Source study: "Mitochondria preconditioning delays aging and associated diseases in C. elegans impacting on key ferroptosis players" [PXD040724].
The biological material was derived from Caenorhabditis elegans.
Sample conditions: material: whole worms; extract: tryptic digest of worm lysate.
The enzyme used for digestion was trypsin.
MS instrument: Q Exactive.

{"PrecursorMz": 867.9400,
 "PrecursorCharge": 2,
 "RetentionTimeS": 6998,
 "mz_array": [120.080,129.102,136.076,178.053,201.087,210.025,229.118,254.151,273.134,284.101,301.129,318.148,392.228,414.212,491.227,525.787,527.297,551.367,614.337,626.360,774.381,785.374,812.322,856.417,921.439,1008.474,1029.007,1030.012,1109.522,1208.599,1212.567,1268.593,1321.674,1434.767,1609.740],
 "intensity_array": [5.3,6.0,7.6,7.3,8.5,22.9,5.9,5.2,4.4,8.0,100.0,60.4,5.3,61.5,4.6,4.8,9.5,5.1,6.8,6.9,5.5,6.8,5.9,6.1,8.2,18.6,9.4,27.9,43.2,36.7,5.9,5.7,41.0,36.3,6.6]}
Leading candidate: YHILVTSFC[Carbamidomethyl]PGWVR, probability 99%
Elemental formula: C82H119N21O19S
Monoisotopic mass: 1733.8712 Da
Mass error: -3.3 ppm
Share of listed intensity explained: 64%
Cleavages seen: 8 of 13
Protein match: DeHydrogenases, Short chain (C30G12.2, Q09486)
Taxon: Caenorhabditis elegans
Order not fixed by the main ion series: Y1-H2, P10-R14
What each peak is:
120.080,immonium F
136.076,immonium Y
273.134,a2
301.129,b2
414.212,b3
527.297,b4
614.337,y5
626.360,b5
774.381,y6
921.439,y7
1008.474,y8
1109.522,y9
1208.599,y10
1321.674,y11
1434.767,y12